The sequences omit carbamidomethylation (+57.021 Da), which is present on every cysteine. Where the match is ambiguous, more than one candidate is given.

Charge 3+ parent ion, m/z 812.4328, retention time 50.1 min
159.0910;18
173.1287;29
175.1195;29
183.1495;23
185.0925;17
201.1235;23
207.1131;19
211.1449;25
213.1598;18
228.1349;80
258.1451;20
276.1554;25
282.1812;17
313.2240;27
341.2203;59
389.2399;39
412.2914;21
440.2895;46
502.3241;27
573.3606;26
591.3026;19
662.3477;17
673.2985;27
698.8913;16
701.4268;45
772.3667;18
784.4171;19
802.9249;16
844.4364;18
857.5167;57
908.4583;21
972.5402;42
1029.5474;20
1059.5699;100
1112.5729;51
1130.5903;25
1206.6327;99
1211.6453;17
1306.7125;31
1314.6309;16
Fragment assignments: y10 = 1059.5699, y11 = 1206.6327, b3 = 228.1349, b4 = 341.2203, y8 = 857.5167, b13-18 = 1112.5729, b5 = 440.2895, y6 = 701.4268, y9 = 972.5402, y3 = 389.2399, internal TV-28 = 173.1287, y4 = 502.3241, a4 = 313.2240, y5 = 573.3606, b13 = 1130.5903, y2 = 276.1554, internal TV = 201.1235, a5 = 412.2914, b12 = 1029.5474, y2-18 = 258.1451, b9-18 = 784.4171, internal VL = 213.1598, b14-18 = 1211.6453
Best hit: AGVLVGTGM[Oxidation]GGLTVFSDGVQALIEK, probability 0.99
Formula: C107H179N27O35S | Theoretical neutral mass: 2434.2778 Da | Mass error: -0.5 ppm | Intensity explained: 72% | Bonds covered: 14 of 24 | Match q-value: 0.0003 | Observed mass: 2434.277 Da

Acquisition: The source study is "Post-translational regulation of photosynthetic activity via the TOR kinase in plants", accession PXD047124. Source species: Nicotiana benthamiana. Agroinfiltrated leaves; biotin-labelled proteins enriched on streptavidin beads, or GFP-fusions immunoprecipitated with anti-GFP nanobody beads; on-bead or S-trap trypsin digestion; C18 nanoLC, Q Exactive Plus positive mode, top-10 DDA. Recorded for this sample: material: leaf; treatment: biotin labelling; time: 2 h; extract: streptavidin enrichment of biotinylated proteins. Digested with trypsin. The method of fragmentation was HCD.